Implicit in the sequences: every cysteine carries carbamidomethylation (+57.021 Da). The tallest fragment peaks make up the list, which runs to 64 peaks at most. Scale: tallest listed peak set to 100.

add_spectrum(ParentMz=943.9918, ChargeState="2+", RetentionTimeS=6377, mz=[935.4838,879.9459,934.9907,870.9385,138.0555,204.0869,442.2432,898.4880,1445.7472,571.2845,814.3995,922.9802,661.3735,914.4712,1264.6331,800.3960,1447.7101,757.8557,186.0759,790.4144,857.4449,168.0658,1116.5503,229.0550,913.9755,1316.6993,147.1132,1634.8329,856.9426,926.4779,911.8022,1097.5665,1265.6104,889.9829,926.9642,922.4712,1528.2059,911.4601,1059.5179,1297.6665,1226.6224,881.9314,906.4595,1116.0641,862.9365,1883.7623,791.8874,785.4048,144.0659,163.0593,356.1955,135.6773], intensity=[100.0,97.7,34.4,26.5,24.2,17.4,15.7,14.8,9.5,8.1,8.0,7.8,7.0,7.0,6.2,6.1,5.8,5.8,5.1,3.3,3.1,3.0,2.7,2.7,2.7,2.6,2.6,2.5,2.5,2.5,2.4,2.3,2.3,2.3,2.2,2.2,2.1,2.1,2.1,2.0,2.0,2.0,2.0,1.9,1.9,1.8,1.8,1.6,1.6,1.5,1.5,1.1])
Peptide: RGVEERIQEEAGCLIK (prob. 99%)
Monoisotopic mass: 1885.9680 Da
Error: +0.6 ppm
Backbone bonds with an ion: 8 of 15
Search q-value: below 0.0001
Measured neutral mass: 1885.969 Da
What each peak is: y(1) (147.1132), b(4) (442.2432), b(5) (571.2845), y(6) (661.3735), b(13)^2+ (757.8557), y(7) (790.4144), b(14)^2+ (814.3995), y(15)-H2O^2+ (856.9426), y(15)-H2O^2+ 13C (857.4449), b(15)^2+ (870.9385), prec-H2O^2+ (934.9907), prec-NH3^2+ (935.4838), b(9) (1097.5665), b(10) (1226.6224), b(11) (1297.6665), y(11) (1316.6993), y(12) (1445.7472)

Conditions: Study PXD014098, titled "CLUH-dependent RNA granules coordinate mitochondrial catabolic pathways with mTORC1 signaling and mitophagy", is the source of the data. The sample was obtained from Mus musculus. Sample conditions: material: primary hepatocytes; genotype: liver-specific Cluh knockout. Proteolytic enzyme: trypsin. Acquired on Q Exactive with HCD.